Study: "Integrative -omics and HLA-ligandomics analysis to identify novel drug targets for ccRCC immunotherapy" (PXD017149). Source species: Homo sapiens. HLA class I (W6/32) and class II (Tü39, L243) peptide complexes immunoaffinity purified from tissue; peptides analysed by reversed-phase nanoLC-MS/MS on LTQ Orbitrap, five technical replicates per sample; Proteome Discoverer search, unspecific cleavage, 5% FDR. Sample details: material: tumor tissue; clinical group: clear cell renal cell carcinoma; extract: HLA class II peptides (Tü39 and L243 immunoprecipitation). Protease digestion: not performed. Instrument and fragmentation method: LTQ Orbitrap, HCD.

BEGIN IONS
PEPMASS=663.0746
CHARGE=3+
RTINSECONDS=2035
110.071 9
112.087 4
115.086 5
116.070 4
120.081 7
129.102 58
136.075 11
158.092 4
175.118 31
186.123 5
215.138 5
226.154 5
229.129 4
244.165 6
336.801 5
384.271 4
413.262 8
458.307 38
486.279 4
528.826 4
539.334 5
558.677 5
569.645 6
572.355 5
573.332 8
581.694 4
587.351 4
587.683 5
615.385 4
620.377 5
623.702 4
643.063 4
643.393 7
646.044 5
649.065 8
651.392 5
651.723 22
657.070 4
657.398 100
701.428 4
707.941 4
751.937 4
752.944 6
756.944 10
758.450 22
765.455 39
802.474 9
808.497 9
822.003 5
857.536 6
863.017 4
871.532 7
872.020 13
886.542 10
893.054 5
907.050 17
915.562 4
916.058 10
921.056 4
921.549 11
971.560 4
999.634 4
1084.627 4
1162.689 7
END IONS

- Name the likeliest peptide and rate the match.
  KVRVWRYLKGKDLVAR [0.99]

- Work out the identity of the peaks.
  {"imm. R-NH3": 112.087, "imm. Y": 136.075, "y1-NH3": 158.092, "y1": 175.118, "internal KG": 186.123, "y2-NH3": 229.129, "b3": 384.271, "b6²⁺": 413.262, "y4": 458.307, "b7-NH3²⁺": 486.279, "y5": 573.332, "y14³⁺": 587.351, "y14³⁺+i": 587.683, "b9²⁺": 615.385, "y15³⁺": 620.377, "y11-NH3²⁺": 651.392, "prec-H2O³⁺": 657.070, "prec-NH3³⁺": 657.398, "y6": 701.428, "b11²⁺": 707.941, "y12²⁺": 752.944, "b12-NH3²⁺": 756.944, "y7": 758.450, "b12²⁺": 765.455, "y13²⁺": 802.474, "b6-NH3": 808.497, "b13²⁺": 822.003, "b14-NH3²⁺": 863.017, "b14²⁺": 871.532, "y8": 886.542, "b15²⁺": 907.050, "y15-H2O²⁺": 921.056, "y15-NH3²⁺": 921.549, "b7-NH3": 971.560, "y9": 999.634, "y10": 1162.689}